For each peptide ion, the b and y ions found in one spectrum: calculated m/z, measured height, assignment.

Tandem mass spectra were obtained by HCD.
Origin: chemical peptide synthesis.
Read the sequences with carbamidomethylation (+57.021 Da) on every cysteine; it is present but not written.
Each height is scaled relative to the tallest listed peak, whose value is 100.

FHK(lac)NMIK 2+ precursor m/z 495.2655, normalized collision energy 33
"147.1128","100" [y1]
"260.1969","30" [y2]
"285.1346","62" [b2]
"300.1505","9" [b4++]
"421.7313","99" [y6++]
"485.2507","16" [b3]
"505.2803","13" [y4]
"599.2936","38" [b4]
"705.3964","61" [y5]
"730.3341","35" [b5]

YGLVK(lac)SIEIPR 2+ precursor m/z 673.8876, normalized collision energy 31
"175.1190","100" [y1]
"221.0921","42" [b2]
"272.1717","53" [y2]
"334.1761","59" [b3]
"433.2445","13" [b4]
"457.7689","14" [y7++]
"507.3031","11" [y8++]
"514.2984","36" [y4]
"627.3824","15" [y5]
"633.3607","2" [b5]
"714.4145","98" [y6]
"914.5306","100" [y7]
"962.5193","2" [b8]
"1013.5990","42" [y8]
"1183.7045","9" [y10]

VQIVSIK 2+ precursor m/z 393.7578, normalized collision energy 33
"147.1128","92" [y1]
"228.1343","60" [b2]
"260.1969","46" [y2]
"341.2183","11" [b3]
"347.2289","100" [y3]
"446.2973","46" [y4]
"559.3813","64" [y5]
"687.4399","24" [y6]

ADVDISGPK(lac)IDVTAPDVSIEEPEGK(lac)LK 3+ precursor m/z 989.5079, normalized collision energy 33
"147.1128","41" [y1]
"260.1969","31" [y2]
"286.1397","91" [b3]
"401.1667","88" [b4]
"514.2507","31" [b5]
"743.4298","100" [y6]
"872.4724","43" [y7]
"1001.5150","76" [y8]
"1201.6311","73" [y10]
"1512.7792","55" [y13]

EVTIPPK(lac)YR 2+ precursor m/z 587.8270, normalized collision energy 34
"175.1190","17" [y1]
"229.1183","9" [b2]
"318.1792","3" [y4++]
"330.1660","11" [b3]
"338.1823","2" [y2]
"366.7056","18" [y5++]
"635.3511","12" [y4]
"732.4039","100" [y5]
"845.4880","6" [y6]
"946.5356","17" [y7]

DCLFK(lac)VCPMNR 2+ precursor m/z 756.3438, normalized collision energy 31
"175.1190","100" [y1]
"289.1619","13" [y2]
"389.1489","2" [b3]
"420.2024","8" [y3]
"488.7388","29" [y7++]
"517.2551","93" [y4]
"612.2665","7" [b9++]
"618.8150","6" [y9++]
"776.3542","7" [y6]
"976.4703","3" [y7]
"995.4325","7" [b7]
"1123.5387","1" [y8]

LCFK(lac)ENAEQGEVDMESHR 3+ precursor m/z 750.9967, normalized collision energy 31
"175.1190","70" [y1]
"312.1779","29" [y2]
"375.6782","2" [b5++]
"387.6636","7" [y6++]
"399.2099","27" [y3]
"437.1978","22" [y7++]
"501.7191","7" [y8++]
"528.2525","45" [y4]
"530.2299","20" [y9++]
"594.2591","6" [y10++]
"596.7688","4" [b9++]
"625.2795","5" [b10++]
"658.7804","6" [y11++]
"659.2930","55" [y5]
"694.2990","11" [y12++]
"774.3199","100" [y6]
"815.8417","1" [y14++]
"873.3883","77" [y7]
"915.8998","21" [y15++]
"989.4340","15" [y16++]
"1002.4309","23" [y8]
"1059.4524","91" [y9]
"1187.5110","28" [y10]
"1249.5518","1" [b10]
"1316.5536","30" [y11]
"1387.5907","5" [y12]
"1501.6335","7" [y13]
"1630.6761","8" [y14]

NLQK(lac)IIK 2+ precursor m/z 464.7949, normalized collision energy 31
"147.1128","100" [y1]
"228.1343","16" [b2]
"260.1969","40" [y2]
"356.1928","6" [b3]
"373.2809","27" [y3]
"407.7735","8" [y6++]
"556.3090","10" [b4]
"573.3970","30" [y4]
"669.3930","2" [b5]
"701.4556","60" [y5]
"814.5397","5" [y6]

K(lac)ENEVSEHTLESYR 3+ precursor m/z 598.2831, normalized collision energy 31
"175.1190","61" [y1]
"330.1660","87" [b2]
"338.1823","16" [y2]
"425.2143","42" [y3]
"444.2089","65" [b3]
"453.2274","40" [y7++]
"513.2303","31" [b8++]
"517.7487","2" [y8++]
"554.2569","54" [y4]
"561.2647","64" [y9++]
"563.7542","6" [b9++]
"573.2515","27" [b4]
"610.7990","47" [y10++]
"667.3409","79" [y5]
"672.3199","6" [b5]
"675.3203","22" [y11++]
"732.3417","96" [y12++]
"759.3519","2" [b6]
"768.3887","100" [y6]
"796.8630","57" [y13++]
"888.3945","4" [b7]
"905.4476","44" [y7]
"1025.4534","1" [b8]
"1034.4901","9" [y8]
"1121.5222","43" [y9]
"1220.5906","16" [y10]
"1349.6332","6" [y11]

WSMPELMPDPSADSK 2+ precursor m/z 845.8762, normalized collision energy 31
"147.1128","37" [y1]
"234.1448","32" [y2]
"274.1186","50" [b2]
"405.1591","45" [b3]
"420.2089","15" [y4]
"474.2106","10" [y9++]
"507.2409","2" [y5]
"604.2937","83" [y6]
"631.2545","2" [b5]
"643.8003","10" [y12++]
"816.3734","100" [y8]
"947.4139","22" [y9]
"1060.4979","25" [y10]
"1189.5405","8" [y11]
"1271.5435","2" [b11]
"1286.5933","45" [y12]
"1342.5806","1" [b12]
"1504.6658","2" [y14]

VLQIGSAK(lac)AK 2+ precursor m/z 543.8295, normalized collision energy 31
"147.1128","49" [y1]
"213.1598","35" [b2]
"218.1499","7" [y2]
"317.1819","3" [y6++]
"341.2183","36" [b3]
"373.7240","1" [y7++]
"418.2660","13" [y3]
"437.7533","1" [y8++]
"454.3024","1" [b4]
"489.3031","7" [y4]
"511.3239","1" [b5]
"576.3351","12" [y5]
"598.3559","1" [b6]
"633.3566","100" [y6]
"746.4407","56" [y7]
"874.4993","29" [y8]
"940.5462","1" [b9]
"987.5833","1" [y9]

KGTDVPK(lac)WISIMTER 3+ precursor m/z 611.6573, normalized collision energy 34
"175.1190","16" [y1]
"186.1237","1" [b2]
"304.1616","3" [y2]
"325.1705","1" [y5++]
"399.7214","6" [b7++]
"402.1983","5" [b4]
"405.2092","12" [y3]
"492.7611","4" [b8++]
"501.2667","20" [b5]
"536.2497","35" [y4]
"592.8192","2" [b10++]
"598.3195","2" [b6]
"649.3338","21" [y5]
"666.8527","2" [y10++]
"736.3658","100" [y6]
"798.4356","47" [b7]
"849.4499","32" [y7]
"984.5149","31" [b8]
"1035.5292","18" [y8]
"1097.5990","4" [b9]
"1235.6453","1" [y9]

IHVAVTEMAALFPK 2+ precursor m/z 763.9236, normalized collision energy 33
"147.1128","14" [y1]
"244.1656","38" [y2]
"251.1503","100" [b2]
"350.2187","42" [b3]
"391.2340","14" [y3]
"421.2558","14" [b4]
"504.3181","6" [y4]
"520.3242","9" [b5]
"575.3552","6" [y5]
"707.3816","8" [y13++]
"750.4145","7" [b7]
"777.4327","3" [y7]
"906.4753","4" [y8]
"952.4921","9" [b9]
"1007.5230","15" [y9]
"1023.5292","18" [b10]
"1106.5914","9" [y10]
"1136.6133","5" [b11]
"1177.6285","23" [y11]
"1276.6970","26" [y12]